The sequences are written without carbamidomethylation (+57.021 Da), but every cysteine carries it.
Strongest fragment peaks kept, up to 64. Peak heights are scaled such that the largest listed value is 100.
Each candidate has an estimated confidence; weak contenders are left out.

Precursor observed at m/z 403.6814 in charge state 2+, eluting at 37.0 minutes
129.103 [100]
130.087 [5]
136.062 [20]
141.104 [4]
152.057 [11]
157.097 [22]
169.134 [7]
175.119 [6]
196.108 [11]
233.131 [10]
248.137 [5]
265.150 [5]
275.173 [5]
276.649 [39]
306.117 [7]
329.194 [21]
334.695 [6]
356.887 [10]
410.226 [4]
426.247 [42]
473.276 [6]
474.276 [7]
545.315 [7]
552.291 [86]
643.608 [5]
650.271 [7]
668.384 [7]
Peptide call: GVGS[+79.9663]PPGR 0.99
Molecular formula: C30H52N11O13P
Calculated monoisotopic mass: 805.3484 Da
Share of listed intensity explained: 73%
Bonds covered: 4 of 7
Protein match: Histone-lysine N-methyltransferase NSD2 (NSD2, O96028)
Protein positions: 434-441
Residues the ladder does not order: G1-V2, G3-S4, P6-G7
Labelled peaks: 129.103: a2+, 552.291: y6-H3PO4+, 426.247: y4+, 276.649: y6-H3PO4++, 157.097: b2+, 329.194: y3+, 196.108: b3-H2O+, 650.271: y6+, 175.119: y1+, 248.137: y5-H3PO4++

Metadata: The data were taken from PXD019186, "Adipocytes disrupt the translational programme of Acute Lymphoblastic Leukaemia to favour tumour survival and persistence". The sample originates from Homo sapiens. Sample conditions: strain: Nalm-6; material: leukaemia cells isolated from co-culture; health: acute lymphoblastic leukaemia; medium: RPMI 1640 with 10% FBS; extract: phosphopeptides (TiO2 enrichment). Protein cleavage by trypsin. Precursors were fragmented using HCD; instrument: Q Exactive.